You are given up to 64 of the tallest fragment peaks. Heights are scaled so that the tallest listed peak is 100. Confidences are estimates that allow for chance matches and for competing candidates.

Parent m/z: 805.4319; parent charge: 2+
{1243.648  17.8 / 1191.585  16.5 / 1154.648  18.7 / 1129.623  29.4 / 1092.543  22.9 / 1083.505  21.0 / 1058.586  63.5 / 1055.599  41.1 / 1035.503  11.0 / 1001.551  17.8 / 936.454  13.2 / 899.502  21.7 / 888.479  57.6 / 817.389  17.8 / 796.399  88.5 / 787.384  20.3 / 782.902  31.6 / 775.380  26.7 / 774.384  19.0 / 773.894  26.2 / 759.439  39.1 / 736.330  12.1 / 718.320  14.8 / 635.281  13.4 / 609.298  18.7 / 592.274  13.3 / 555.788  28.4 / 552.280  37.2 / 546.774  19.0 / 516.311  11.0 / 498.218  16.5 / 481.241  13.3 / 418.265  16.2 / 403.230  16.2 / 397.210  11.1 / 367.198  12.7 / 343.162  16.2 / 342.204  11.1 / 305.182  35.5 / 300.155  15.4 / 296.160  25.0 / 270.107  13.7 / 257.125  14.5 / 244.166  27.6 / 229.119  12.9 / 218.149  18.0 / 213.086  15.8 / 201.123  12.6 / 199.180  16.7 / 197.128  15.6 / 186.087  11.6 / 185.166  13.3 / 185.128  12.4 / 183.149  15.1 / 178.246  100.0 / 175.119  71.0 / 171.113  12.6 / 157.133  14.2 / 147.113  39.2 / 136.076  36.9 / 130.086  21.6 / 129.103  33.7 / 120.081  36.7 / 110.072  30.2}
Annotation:
175.119  y1
403.230  y3
516.311  y4
759.439  y7
888.479  y8
1001.551  y9
1058.586  y10
1129.623  y11
296.160  b3
367.198  b4
481.241  b5
552.280  b6
609.298  b7
592.274  b7-NH3
197.128  a2
257.125  internal AAN
300.155  internal GLE
342.204  internal IVE
Best hit: [-17.0265]-QIAANAGLEGSVIVER
Posterior probability: 99%
Runners-up: nothing close
Mods: cyclisation to pyroglutamate on the N-terminus; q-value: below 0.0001; Neutral mass: 1608.849 Da; Order not fixed by the main ion series: Q1-A3, G10-V12, V14-E15

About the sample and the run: The sample material stems from Moorella thermoacetica ATCC 39073. Experimental condition: strain: ATCC 39073. Protease for the digest: trypsin. MS2 spectra: HCD, acquired on Orbitrap Fusion Lumos.